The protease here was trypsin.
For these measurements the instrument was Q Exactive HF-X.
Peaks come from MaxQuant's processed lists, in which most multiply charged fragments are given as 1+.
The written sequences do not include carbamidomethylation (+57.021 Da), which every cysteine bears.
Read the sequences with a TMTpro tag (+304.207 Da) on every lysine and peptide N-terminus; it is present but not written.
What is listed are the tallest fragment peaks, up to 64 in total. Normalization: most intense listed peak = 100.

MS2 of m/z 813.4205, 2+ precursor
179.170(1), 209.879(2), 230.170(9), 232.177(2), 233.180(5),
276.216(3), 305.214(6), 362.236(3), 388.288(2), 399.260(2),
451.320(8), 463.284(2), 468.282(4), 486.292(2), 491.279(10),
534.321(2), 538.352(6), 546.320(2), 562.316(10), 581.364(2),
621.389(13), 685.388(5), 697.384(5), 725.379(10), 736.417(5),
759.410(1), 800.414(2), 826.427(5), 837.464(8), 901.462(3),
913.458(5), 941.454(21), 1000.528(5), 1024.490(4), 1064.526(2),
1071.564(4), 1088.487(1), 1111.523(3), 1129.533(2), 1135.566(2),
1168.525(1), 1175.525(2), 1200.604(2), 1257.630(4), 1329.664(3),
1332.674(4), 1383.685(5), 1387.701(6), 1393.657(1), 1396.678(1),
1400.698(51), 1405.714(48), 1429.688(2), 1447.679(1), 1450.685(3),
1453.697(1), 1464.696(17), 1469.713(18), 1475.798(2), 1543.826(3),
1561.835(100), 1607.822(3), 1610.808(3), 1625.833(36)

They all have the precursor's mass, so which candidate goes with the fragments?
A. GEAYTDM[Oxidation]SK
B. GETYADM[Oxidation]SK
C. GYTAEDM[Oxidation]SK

A

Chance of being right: 99%
Labelled peaks: 305.21: cleaved tag | 362.24: b1+ | 451.32: y1+ | 463.28: a2+ | 491.28: b2+ | 534.32: a3+ | 538.35: y2+ | 562.32: b3+ | 621.39: y3-CH4SO+ | 685.39: y3+ | 697.38: a4+ | 725.38: b4+ | 736.42: y4-CH4SO+ | 800.41: y4+ | 826.43: b5+ | 837.46: y5-CH4SO+ | 901.46: y5+ | 913.46: a6+ | 941.45: b6+ | 1000.53: y6-CH4SO+ | 1024.49: b7-CH4SO+ | 1064.53: y6+ | 1071.56: y7-CH4SO+ | 1088.49: b7+ | 1111.52: b8-CH4SO+ | 1135.57: y7+ | 1175.53: b8+ | 1200.60: y8-CH4SO+ | 1625.83: p+